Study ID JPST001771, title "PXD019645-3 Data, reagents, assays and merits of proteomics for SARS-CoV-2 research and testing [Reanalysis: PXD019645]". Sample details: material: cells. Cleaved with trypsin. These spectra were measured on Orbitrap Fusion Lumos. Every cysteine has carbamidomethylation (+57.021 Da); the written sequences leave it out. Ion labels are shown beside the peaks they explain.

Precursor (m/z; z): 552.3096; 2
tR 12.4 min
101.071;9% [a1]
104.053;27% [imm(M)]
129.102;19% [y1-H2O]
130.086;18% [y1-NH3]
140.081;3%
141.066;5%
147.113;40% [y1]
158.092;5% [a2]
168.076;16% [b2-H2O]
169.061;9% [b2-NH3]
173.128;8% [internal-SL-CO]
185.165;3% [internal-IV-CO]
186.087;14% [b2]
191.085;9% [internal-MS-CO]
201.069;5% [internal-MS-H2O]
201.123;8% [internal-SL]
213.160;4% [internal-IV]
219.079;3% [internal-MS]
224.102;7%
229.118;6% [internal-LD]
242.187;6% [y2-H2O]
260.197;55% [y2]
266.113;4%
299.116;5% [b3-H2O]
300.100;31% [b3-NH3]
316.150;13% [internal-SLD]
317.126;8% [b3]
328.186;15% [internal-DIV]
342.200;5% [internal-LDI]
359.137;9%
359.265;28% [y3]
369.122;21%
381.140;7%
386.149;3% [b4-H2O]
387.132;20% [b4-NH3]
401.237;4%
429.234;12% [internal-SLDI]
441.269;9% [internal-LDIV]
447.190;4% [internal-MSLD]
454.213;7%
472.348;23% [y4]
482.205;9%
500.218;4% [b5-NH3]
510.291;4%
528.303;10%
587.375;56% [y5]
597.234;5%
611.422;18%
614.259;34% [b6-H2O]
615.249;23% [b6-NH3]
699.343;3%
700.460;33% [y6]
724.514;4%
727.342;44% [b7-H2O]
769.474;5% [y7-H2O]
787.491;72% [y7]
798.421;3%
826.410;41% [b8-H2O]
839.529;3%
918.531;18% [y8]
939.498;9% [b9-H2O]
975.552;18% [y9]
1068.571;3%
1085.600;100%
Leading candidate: QGMSLDIVLK - 0.99
Modified residues: none
Formula: C48H86N12O15S
Theoretical neutral mass: 1102.6056 Da
Mass error: -0.9 ppm
Explained intensity: 78%
Backbone bonds with an ion: 9 of 9
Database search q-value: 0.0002
Residues whose order the peaks leave open: none